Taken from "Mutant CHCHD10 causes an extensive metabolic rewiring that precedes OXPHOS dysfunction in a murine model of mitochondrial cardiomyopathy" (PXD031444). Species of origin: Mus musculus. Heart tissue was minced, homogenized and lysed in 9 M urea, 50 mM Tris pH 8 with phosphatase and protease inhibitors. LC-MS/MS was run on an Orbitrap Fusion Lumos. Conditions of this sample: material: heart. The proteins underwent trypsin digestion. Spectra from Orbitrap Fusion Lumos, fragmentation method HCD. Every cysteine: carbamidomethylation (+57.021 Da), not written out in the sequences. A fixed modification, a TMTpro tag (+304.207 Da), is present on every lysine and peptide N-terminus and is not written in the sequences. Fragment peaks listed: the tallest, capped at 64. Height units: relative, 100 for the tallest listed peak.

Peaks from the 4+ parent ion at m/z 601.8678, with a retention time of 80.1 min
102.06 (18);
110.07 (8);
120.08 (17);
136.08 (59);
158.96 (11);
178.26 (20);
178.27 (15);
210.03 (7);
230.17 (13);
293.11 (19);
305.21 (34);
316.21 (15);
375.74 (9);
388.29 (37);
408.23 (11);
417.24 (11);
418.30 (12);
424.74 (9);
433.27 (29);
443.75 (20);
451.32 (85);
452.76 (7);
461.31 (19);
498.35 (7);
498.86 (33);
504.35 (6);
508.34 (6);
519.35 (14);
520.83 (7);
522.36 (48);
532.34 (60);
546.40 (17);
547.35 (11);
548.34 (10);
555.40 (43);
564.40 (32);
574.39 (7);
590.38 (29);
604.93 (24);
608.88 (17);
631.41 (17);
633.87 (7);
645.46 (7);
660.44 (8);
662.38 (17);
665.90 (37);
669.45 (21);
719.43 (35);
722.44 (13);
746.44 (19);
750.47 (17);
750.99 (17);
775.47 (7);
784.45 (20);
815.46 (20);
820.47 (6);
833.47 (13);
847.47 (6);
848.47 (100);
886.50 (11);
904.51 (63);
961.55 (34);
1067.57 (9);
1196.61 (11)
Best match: QVVDSAYEVIKLK (90%)
PTMs: only the fixed ones
Calculated mass: 2403.4559 Da
Mass error: -5.7 ppm
Share of listed intensity explained: 49%
Species: Mus musculus
Order not shown by the fragments: none
Peak labels: 102.06 -> imm(E), 136.08 -> imm(Y), 293.11 -> int(YE), 305.21 -> tag ion, 433.27 -> b1+, 451.32 -> y1+, 498.86 -> y3++, 504.35 -> a2+, 532.34 -> b2+, 546.40 -> y2-H2O+, 555.40 -> y4++, 564.40 -> y2+, 604.93 -> y5++, 631.41 -> b3+, 645.46 -> int(VIK), 669.45 -> y6++, 746.44 -> b4+, 750.99 -> y7++, 815.46 -> b5-H2O+, 833.47 -> b5+, 886.50 -> b6-H2O+, 904.51 -> b6+, 1067.57 -> b7+, 1196.61 -> b8+